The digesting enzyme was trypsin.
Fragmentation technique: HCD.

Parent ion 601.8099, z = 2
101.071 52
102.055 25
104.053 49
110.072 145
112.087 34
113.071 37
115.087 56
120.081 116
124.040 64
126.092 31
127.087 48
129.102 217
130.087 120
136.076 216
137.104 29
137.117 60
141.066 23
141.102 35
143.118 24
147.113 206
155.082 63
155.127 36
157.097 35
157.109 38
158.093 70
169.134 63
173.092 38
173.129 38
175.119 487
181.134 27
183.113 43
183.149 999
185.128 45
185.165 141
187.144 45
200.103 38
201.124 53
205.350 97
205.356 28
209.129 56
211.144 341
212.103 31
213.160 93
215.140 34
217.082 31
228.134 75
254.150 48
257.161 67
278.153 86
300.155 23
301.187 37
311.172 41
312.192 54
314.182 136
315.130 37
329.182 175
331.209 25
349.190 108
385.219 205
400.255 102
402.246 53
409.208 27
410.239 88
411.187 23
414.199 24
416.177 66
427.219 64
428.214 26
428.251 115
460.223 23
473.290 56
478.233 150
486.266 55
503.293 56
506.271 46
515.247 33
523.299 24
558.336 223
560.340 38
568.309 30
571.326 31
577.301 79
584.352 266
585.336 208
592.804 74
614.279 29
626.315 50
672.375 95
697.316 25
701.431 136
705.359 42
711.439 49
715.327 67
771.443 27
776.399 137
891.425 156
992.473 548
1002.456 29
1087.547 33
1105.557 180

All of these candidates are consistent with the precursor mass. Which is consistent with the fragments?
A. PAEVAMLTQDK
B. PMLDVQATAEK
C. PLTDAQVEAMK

Option C, PLTDAQVEAMK.

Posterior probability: 99%
Peaks accounted for:
101.071	imm(Q)
102.055	imm(E)
104.053	imm(M)
129.102	y1-H2O
130.087	y1-NH3
147.113	y1
183.149	a2
211.144	b2
278.153	y2
300.155	internal VEA
312.192	b3
315.130	internal DAQ
349.190	y3
409.208	b4-H2O
414.199	internal DAQV
416.177	internal TDAQ
427.219	b4
428.214	internal AQVE
460.223	y4-H2O
478.233	y4
577.301	y5
592.804	prec-H2O++
626.315	b6
705.359	y6
776.399	y7
891.425	y8
992.473	y9
1087.547	y10-H2O
1105.557	y10